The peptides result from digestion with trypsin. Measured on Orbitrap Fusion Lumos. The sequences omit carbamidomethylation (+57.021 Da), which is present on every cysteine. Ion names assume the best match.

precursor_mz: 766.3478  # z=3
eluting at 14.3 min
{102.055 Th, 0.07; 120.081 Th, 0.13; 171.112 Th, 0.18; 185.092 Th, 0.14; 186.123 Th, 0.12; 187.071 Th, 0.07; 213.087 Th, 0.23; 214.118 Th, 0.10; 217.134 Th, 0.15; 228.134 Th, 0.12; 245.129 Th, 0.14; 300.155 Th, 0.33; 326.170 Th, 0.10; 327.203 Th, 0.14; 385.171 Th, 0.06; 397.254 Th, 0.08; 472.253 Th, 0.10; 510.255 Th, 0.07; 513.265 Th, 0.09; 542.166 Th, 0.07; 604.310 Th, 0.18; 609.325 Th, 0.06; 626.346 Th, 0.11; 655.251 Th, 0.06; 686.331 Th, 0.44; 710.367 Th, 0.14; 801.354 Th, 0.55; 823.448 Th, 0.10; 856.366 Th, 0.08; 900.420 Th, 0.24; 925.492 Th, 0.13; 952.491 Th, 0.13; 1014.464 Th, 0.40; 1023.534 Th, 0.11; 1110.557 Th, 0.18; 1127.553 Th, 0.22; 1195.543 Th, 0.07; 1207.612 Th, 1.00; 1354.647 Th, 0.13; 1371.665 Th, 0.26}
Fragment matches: y11 at 1195.543, b2 +AD at 187.071, b9 at 856.366, y2-NH3 at 245.129, immonium E at 102.055, immonium F at 120.081
Possible sequences:
- ADHGAEGAFVFGGPFLMDESSR, probability 60%
Observed mass: 2296.022 Da